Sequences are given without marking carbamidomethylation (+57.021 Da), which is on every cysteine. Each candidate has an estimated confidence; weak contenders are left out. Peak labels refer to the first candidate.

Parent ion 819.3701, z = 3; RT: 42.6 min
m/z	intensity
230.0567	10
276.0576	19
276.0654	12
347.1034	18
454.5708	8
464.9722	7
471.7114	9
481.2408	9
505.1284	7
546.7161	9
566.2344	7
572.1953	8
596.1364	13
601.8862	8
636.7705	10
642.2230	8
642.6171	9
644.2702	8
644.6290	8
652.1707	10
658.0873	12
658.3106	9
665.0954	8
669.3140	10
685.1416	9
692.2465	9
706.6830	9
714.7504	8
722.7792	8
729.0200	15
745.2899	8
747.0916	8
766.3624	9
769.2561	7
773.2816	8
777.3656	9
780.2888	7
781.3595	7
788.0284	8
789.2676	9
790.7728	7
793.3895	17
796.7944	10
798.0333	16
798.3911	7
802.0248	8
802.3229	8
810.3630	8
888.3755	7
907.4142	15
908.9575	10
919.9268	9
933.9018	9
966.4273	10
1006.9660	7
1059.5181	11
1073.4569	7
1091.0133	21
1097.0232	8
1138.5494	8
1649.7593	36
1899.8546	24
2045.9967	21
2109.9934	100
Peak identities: y8 at 1073.46 | y13 at 1649.76 | y15 at 1899.85 | y16++ at 1006.97 | y17 at 2109.99 | y18++ at 1091.01 | b2 at 276.07 | b3 at 347.10 | b6 at 644.27 | y17-CH4SO at 2046.00 | p-CH4SO+++ at 798.03
Plausible peptides: {"CDAPLSYPHTQIEDM[Oxidation]YM[Oxidation]KPK": 0.90}
Formula: C106H162N26O35S3; Calculated mass: 2455.0858 Da; Mass error: +1.1 ppm; Matched intensity: 36%; Bond coverage: 7 of 19; Observed mass: 2455.088 Da; Residues whose order the peaks leave open: C1-D2, P8-I12, E13-K20

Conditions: Enzyme: trypsin. Spectra from timsTOF Pro.